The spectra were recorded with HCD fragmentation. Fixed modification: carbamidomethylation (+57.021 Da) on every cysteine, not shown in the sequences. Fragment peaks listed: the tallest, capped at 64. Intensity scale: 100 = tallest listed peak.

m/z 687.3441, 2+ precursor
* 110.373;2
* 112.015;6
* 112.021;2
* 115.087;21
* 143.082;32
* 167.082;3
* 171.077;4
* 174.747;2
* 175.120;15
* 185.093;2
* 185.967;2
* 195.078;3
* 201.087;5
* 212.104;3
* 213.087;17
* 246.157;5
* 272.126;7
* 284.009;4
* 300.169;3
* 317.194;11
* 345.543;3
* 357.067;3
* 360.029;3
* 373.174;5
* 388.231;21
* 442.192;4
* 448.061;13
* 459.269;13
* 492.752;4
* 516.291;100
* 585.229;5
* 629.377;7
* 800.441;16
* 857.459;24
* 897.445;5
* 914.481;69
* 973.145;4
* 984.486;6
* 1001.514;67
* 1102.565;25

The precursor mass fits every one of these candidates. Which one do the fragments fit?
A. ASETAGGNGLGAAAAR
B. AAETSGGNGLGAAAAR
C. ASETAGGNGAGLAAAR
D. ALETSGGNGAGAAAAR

Select B (AAETSGGNGLGAAAAR). Ion types: b and y; matched: 10 for A, 15 for B, 8 for C and 6 for D.

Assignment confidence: confident, 99%
Peaks accounted for: 516.291 y6, 914.481 y11, 1001.514 y12, 143.082 b2, 1102.565 y13, 857.459 y10, 115.087 a2, 388.231 y4, 800.441 y9, 175.120 y1, 459.269 y5, 317.194 y3, 629.377 y7, 272.126 b3, 984.486 y12-NH3, 201.087 internal AE, 246.157 y2, 373.174 b4, 442.192 b5-H2O, 492.752 y12-NH3²⁺, 300.169 y3-NH3